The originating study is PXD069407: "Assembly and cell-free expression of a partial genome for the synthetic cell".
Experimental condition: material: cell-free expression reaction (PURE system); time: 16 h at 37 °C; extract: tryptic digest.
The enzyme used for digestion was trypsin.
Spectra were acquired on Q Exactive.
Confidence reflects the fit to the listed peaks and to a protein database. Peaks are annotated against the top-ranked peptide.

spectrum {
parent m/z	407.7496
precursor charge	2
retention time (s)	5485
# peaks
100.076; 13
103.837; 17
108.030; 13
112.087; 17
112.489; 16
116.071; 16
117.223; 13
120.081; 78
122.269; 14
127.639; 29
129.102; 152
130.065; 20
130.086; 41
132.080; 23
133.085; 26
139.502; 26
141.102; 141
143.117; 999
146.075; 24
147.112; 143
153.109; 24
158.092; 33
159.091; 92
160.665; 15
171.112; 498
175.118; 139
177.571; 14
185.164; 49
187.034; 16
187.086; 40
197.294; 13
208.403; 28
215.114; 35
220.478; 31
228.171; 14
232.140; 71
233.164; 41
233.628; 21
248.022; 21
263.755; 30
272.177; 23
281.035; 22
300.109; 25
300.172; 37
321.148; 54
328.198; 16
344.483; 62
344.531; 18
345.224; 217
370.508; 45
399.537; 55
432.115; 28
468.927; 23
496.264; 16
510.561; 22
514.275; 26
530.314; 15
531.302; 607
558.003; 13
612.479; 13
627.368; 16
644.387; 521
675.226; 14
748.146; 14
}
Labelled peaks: [(112.09, "immonium R-NH3"), (143.12, "a2"), (158.09, "y1-NH3"), (159.09, "immonium W"), (171.11, "b2"), (175.12, "y1"), (215.11, "y2-NH3"), (232.14, "y2"), (272.18, "internal LW-CO"), (300.17, "internal LW"), (328.20, "y3-NH3"), (345.22, "y3"), (514.28, "y4-NH3"), (531.30, "y4"), (644.39, "y5")]
Assignment: AVLWLGR
Assignment confidence: very strong, 99%
Mods: none
Precursor error: -1.8 ppm
Matched intensity: 67%
Cleavages seen: 5 of 6
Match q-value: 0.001
Source protein: Glycerol-3-phosphate acyltransferase (plsB, P58130)
Location: 155-161
Cleavage: one end was not made by the enzyme
Order not shown by the fragments: A1-V2